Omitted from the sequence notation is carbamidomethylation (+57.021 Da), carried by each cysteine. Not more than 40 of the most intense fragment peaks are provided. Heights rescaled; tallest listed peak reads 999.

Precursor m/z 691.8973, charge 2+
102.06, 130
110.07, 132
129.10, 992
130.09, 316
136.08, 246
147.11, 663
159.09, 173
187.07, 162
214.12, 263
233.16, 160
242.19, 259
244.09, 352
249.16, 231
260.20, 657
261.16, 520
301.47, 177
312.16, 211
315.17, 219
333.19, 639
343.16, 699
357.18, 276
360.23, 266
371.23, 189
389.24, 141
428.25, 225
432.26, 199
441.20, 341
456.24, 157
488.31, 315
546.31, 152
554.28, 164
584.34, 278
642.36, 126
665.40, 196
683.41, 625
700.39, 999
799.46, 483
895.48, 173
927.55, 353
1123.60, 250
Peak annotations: {"y1 +K": 147.11, "y2 +L": 260.20, "y3 +E": 389.24, "y4 +V": 488.31, "y6 +PD": 700.39, "y7 +V": 799.46, "y8 +K": 927.55, "y12²⁺": 642.36, "b3 +VGG": 214.12, "b4 +E": 343.16, "b5 +I": 456.24, "b6 +K": 584.34, "b7 +V": 683.41, "b9 +PD": 895.48, "b11 +VE": 1123.60, "y1-NH3": 130.09, "y2-H2O": 242.19, "y3-H2O": 371.23, "b7-H2O": 665.40, "a2": 129.10, "a5": 428.25, "int(GE)": 187.07, "int(GGE)": 244.09, "int(VPD)": 312.16, "int(GGEI)": 357.18, "int(PDVE)": 441.20, "int(PDVEL)": 554.28, "E immonium": 102.06}
Rank 1: VGGEIKVPDVELK (99%)
Mods: none; Molecular formula: C62H107N15O20; Theoretical neutral mass: 1381.7817 Da; Cleavages seen: 10 of 12; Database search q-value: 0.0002; Precursor neutral mass: 1381.780 Da; Order not fixed by the main ion series: P8-D9

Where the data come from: Sample source (organism): Sus scrofa domesticus. The proteins underwent trypsin digestion. Acquisition: HCD on Q Exactive HF.